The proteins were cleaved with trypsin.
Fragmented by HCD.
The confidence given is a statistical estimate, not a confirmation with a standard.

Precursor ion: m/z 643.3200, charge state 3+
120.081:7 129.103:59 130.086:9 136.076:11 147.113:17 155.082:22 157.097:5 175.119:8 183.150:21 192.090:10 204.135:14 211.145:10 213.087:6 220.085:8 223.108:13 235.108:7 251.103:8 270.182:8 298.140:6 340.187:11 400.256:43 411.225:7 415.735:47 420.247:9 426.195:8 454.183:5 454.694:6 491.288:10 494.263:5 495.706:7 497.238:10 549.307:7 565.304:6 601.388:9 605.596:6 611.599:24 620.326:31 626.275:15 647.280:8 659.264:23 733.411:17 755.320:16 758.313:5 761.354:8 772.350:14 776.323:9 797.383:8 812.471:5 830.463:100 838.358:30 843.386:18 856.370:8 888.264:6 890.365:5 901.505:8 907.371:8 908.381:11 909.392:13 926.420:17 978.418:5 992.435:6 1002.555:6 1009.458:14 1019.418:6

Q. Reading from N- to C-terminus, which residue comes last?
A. Lysine (K).

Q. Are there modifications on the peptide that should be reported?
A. Yes, modified as follows: carbamylation on the N-terminus.

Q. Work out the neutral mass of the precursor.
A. (m/z − 1.00728) × 3 = 1926.938 Da.

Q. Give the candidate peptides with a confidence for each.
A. [Carbamyl]-KPAEQAEETAPIEATATK - 90%

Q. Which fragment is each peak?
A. 830.463 (y8) | 129.103 (y1-H2O) | 415.735 (y8(2+)) | 620.326 (y6) | 733.411 (y7) | 926.420 (b8) | 147.113 (y1) | 626.275 (int PAEQAE) | 1009.458 (b9-H2O) | 909.392 (b8-NH3) | 340.187 (int PIE) | 491.288 (y5) | 497.238 (int PAEQA) | 130.086 (y1-NH3) | 420.247 (y4) | 901.505 (y9) | 797.383 (b7) | 411.225 (int APIE) | 298.140 (int PAE) | 1002.555 (y10)

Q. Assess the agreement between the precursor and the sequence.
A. The calculated m/z is 643.3251, so the error is -7.9 ppm.

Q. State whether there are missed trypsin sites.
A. Missed sites: 0.